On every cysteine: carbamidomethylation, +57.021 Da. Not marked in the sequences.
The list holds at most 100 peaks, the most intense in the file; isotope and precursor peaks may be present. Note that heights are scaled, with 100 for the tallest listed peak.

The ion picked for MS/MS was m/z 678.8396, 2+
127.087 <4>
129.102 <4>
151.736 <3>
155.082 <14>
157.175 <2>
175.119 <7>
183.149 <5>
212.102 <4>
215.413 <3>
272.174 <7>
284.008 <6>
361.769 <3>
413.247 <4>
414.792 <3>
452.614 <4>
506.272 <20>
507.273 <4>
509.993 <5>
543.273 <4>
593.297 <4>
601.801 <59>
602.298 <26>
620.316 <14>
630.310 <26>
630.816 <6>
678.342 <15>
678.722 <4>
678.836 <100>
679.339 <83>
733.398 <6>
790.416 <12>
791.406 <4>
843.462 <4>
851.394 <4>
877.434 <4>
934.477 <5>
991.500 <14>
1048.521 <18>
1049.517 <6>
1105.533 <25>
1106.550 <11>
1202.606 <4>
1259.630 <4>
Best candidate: PGPGGGGSGINPAYR (99%)
Mods: none
Intensity explained: 82%
Observed mass: 1355.665 Da
Residues whose order the peaks leave open: G7-S8, P12-Y14
Peaks accounted for: 127.09: a2 | 155.08: b2 | 175.12: y1 | 212.10: int NP | 506.27: y4 | 507.27: y4 isotope | 601.80: y13^2 | 602.30: y13^2 isotope | 620.32: y5 | 630.31: y14^2 | 630.82: y14^2 isotope | 678.84: precursor^2 | 679.34: precursor^2 isotope | 733.40: y6 | 790.42: y7 | 851.39: b11 | 934.48: y9 | 991.50: y10 | 1048.52: y11 | 1049.52: y11 isotope | 1105.53: y12 | 1202.61: y13

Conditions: The sample was obtained from Homo sapiens. Fragmented using HCD.